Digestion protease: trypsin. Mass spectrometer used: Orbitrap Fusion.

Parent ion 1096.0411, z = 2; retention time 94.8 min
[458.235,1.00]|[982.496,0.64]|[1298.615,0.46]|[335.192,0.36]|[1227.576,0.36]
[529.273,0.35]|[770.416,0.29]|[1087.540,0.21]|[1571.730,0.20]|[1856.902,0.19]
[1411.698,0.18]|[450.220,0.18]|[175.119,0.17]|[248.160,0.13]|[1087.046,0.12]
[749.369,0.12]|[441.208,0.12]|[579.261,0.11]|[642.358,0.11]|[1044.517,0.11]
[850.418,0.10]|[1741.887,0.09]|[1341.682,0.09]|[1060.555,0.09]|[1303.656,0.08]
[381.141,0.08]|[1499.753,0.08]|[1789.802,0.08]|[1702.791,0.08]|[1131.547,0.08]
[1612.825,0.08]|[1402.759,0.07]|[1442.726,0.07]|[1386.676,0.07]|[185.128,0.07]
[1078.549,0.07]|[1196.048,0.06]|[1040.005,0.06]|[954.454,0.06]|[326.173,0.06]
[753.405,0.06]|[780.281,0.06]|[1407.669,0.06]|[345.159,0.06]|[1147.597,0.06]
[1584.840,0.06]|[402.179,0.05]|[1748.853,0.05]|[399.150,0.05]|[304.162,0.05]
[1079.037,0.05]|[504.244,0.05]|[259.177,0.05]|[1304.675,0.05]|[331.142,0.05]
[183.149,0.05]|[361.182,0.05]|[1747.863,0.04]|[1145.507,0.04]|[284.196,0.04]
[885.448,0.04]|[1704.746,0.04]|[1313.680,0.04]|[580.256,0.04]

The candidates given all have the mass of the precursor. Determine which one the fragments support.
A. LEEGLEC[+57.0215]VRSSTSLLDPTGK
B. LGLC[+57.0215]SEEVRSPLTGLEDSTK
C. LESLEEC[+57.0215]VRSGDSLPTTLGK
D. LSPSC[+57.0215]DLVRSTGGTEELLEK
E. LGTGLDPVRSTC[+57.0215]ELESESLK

Candidate B: LGLC[+57.0215]SEEVRSPLTGLEDSTK. Matched b and y ion counts: 0 for A, 20 for B, 1 for C, 0 for D and 3 for E.

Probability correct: 90%
Interpreted peaks:
248.160  y2
335.192  y3
450.220  y4
579.261  y5
749.369  y7
850.418  y8
1060.555  y10
1147.597  y11
1402.759  y13
1747.863  y16
954.454  y17++
284.196  b3
1044.517  b9
1131.547  b10
1341.682  b12
1442.726  b13
1499.753  b14
1612.825  b15
1741.887  b16
1856.902  b17
1313.680  a12
1584.840  a15
1087.046  prec-H2O++
1087.540  prec-NH3++
331.142  GLC[+57.0215] internal
1748.853  y16 isotope
Further peaks fit a co-eluting peptide: LAGC[+57.0215]SMC[+57.0215]LAMNPDQLAPGER, charge 2, m/z 1095.99; its peaks: y1 175.119, b2 185.128, y2 304.162, y3 361.182, b4 402.179, y4 458.235, y5 529.273, y6 642.358, y7 770.416, b7 780.281, y8 885.448, y9 982.496, y11 1227.576, y12 1298.615, y13 1411.698, y14 1571.730, y16 1789.802